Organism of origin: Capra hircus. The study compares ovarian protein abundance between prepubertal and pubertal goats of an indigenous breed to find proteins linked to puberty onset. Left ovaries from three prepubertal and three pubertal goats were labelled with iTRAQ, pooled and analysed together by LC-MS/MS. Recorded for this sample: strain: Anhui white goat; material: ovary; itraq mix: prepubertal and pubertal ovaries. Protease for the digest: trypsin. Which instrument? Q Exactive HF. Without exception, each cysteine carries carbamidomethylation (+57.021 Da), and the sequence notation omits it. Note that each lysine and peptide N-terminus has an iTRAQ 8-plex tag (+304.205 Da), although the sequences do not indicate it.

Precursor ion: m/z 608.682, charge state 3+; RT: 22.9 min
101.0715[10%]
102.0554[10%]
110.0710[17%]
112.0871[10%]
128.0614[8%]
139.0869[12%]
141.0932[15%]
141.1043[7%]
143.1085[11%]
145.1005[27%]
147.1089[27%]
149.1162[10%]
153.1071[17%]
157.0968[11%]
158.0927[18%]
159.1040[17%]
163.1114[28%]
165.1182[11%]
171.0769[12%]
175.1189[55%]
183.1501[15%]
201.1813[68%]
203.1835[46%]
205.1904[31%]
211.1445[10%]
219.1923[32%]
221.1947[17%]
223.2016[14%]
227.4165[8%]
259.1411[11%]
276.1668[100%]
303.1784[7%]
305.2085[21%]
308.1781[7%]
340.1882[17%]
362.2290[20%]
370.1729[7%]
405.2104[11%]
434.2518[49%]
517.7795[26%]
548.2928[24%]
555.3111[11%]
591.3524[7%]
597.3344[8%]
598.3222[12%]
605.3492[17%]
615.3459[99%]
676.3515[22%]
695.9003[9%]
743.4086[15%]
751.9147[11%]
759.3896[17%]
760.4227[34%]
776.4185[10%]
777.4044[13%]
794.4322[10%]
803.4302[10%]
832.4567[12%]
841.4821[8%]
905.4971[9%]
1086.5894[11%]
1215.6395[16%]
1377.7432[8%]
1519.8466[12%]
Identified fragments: {"y2": 276.17, "y5": 615.35, "y1": 175.12, "b1": 434.25, "b2": 548.29, "b3": 676.35, "y1-NH3": 158.09, "b5(2+)": 605.35, "b4-H2O": 759.39, "int(PLE)": 340.19, "b4": 777.40, "y5-NH3": 598.32, "y3": 405.21, "y2-NH3": 259.14, "immonium Q": 101.07, "immonium E": 102.06, "immonium R-NH3": 112.09, "y9(2+)": 695.90, "y5-H2O": 597.33, "y5(2+)": 308.18}
Candidate peptides:
  ENQTKPLETR, 99%
Mods: only the fixed ones | Formula: C64[13C]14H134N22[15N]2O25 | Monoisotopic mass: 1823.0362 Da | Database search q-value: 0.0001 | Measured neutral mass: 1823.024 Da